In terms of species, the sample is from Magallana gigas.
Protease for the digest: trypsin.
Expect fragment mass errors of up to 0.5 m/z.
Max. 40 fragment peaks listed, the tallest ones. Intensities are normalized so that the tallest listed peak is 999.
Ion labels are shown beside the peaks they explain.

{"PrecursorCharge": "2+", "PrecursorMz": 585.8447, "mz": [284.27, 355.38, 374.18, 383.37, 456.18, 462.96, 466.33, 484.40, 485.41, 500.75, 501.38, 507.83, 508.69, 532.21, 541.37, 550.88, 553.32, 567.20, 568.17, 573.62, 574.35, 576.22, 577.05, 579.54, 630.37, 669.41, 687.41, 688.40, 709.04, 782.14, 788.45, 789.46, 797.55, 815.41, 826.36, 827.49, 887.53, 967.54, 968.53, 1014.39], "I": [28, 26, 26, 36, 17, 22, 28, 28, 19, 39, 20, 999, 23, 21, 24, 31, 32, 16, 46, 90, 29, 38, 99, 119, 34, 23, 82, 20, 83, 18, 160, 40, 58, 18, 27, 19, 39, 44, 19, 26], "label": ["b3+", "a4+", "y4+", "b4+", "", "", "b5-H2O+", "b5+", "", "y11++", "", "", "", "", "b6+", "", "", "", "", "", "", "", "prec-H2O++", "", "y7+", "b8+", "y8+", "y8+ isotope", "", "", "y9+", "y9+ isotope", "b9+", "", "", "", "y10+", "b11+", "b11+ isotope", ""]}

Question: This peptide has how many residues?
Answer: 13 residues in total.

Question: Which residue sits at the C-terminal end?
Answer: K = lysine.

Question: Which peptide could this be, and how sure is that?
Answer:
1. VALVTGGAQGLGK, probability 0.99

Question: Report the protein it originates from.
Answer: 15-hydroxyprostaglandin dehydrogenase [NAD(+)] (CGI_10027901, K1RX36), residues 7 to 19 (shared; other genes: 5).

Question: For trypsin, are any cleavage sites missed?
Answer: Count: 0.